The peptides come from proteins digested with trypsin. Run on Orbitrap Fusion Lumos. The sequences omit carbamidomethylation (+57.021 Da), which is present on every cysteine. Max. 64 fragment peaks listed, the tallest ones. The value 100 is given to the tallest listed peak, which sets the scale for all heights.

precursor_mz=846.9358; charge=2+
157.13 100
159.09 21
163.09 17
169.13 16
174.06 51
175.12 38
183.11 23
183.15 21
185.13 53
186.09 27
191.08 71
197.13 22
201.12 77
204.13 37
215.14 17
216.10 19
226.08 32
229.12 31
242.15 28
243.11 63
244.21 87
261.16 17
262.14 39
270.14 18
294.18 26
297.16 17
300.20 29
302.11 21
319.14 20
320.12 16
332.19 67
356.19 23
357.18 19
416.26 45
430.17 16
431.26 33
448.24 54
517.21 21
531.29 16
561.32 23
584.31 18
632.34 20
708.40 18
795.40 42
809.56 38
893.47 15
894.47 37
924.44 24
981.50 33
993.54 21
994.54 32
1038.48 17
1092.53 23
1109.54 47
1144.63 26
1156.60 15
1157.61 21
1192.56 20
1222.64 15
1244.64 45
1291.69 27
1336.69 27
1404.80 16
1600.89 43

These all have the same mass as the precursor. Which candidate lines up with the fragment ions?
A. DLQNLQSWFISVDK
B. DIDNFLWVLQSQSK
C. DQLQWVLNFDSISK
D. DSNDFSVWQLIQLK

A = DLQNLQSWFISVDK.

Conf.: 0.99
Peaks accounted for: {"201.12": "a2", "448.24": "y4", "262.14": "y2", "894.47": "y7", "981.50": "y8", "229.12": "b2", "1336.69": "y11", "1092.53": "y9-17", "561.32": "y5", "159.09": "W immonium", "357.18": "b3", "708.40": "y6", "584.31": "b5", "1222.64": "y10"}
Likely interfering peptide: NQIGLVGQEPVLFAESVIDNIKR [z=3] - y1 175.12, b2 243.11, b3 356.19, y10 1144.63, y11 1291.69, y14 1600.89